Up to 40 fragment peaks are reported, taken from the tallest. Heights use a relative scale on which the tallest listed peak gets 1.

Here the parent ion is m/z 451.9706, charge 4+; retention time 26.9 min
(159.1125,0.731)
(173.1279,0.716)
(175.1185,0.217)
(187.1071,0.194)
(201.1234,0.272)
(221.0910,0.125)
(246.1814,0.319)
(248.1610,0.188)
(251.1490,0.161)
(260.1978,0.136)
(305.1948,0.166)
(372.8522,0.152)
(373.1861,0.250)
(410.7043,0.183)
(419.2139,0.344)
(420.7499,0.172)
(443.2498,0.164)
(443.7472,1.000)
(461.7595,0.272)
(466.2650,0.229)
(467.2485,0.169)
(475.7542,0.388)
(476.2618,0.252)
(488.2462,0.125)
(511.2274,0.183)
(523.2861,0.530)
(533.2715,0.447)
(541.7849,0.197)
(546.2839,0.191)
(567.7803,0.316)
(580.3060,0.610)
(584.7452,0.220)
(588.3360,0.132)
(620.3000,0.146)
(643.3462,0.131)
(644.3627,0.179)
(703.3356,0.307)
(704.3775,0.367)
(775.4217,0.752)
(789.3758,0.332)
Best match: TVKHEQNIDC[Carbamidomethyl]GGGYVK
Certainty: 0.99
Competing matches: -
Elemental formula: C76H121N23O26S
Intensity explained: 35%
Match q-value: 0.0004
Precursor neutral mass: 1803.853 Da
Marked peaks:
- 173.1279: a2
- 580.3060: y6
- 523.2861: y5
- 533.2715: b9++
- 475.7542: b8++
- 419.2139: b7++
- 246.1814: y2
- 201.1234: b2
- 466.2650: y4
- 410.7043: b7-NH3++
- 467.2485: b8-NH3++

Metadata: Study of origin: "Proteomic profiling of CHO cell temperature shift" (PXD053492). The biological source of the sample is Cricetulus griseus. The study asks how lowering culture temperature changes the proteome of a monoclonal antibody-producing CHO-K1 cell line. Shake-flask cultures were grown at 37 °C, and after 48 h some flasks were shifted to 31 °C while the others stayed at 37 °C. Cells were sampled for label-free LC-MS/MS proteomics. Recorded for this sample: strain: CHO-K1 (monoclonal antibody producing); material: cells; medium: SFM-II; treatment: temperature shift to 31 °C. For digestion, trypsin was used. Instrument = Orbitrap Eclipse; fragmentation = HCD.